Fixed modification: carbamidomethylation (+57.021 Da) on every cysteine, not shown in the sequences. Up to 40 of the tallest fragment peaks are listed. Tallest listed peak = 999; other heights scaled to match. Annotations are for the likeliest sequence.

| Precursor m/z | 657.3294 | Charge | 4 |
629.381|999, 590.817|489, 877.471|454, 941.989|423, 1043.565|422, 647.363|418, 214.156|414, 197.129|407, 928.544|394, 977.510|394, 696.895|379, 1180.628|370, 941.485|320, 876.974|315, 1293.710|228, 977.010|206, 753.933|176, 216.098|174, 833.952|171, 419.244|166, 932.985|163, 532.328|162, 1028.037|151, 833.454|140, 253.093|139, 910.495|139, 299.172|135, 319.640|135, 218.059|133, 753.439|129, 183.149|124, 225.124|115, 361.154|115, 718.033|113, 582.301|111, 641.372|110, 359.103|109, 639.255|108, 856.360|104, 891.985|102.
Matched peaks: 419.244 y_3+ +MLR | 532.328 y_4+ +I | 629.381 y_5+ +P | 928.544 y_8+ +GNK | 1043.565 y_9+ +D | 1180.628 y_10+ +H | 590.817 y_10++ | 1293.710 y_11+ +L | 647.363 y_11++ | 696.895 y_12++ +V | 753.439 y_13++ +L | 833.454 y_14++ +C | 876.974 y_15++ +S | 941.485 y_16++ +E | 977.010 y_17++ +A | 299.172 b_3+ +QIG | 582.301 y_10-NH3++ | 932.985 y_16-NH3++ | 225.124 b_2-NH3+ | 856.360 b_8-H2O+ | 214.156 a_2+ | 216.098 internal NT | 218.059 internal GC | 253.093 internal HD | 361.154 internal SCL | 833.952 y_14++ M+1 | 877.471 y_15++ M+1 | 941.989 y_16++ M+1 | 977.510 y_17++ M+1
Peptide: QIGCNTAESCLVLHDGNKPIMLR
ID confidence: very high
Alternatives: none in contention
Cleavages seen: 14 of 22
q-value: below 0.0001

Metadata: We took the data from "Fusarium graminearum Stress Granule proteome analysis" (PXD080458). The biological source of the sample is Fusarium graminearum. Sample details: extract: stress granule-enriched fraction. Digestion protease: trypsin. The measurements were made on Q Exactive.